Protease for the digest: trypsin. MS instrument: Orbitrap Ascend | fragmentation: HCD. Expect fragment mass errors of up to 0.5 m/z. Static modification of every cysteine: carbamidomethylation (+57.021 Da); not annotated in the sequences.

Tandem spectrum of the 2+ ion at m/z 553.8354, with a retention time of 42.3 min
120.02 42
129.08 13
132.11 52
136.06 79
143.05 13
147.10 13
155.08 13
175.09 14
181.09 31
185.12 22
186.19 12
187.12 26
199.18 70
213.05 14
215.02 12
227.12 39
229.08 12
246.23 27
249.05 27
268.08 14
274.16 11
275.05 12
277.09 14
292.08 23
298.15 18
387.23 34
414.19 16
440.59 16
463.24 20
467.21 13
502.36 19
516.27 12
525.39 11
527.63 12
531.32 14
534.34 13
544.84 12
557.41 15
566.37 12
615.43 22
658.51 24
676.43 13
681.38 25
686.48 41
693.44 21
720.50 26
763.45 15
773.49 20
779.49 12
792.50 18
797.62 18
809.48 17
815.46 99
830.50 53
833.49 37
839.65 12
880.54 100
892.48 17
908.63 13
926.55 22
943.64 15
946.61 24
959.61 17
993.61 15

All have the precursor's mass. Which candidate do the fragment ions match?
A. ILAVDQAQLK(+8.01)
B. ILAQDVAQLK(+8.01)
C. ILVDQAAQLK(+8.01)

The peptide is ILAQDVAQLK(+8.01) (B). Ion matches (b and y): 10 for A, 12 for B and 8 for C.

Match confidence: very high
Peak identities: y1 = 155.08, y2 = 268.08, y4 = 467.21, y5 = 566.37, y6 = 681.38, y7 = 809.48, y8 = 880.54, y9 = 993.61, b2 = 227.12, b3 = 298.15, b7-H2O = 693.44, a2 = 199.18, parent-H2O^2+ = 544.84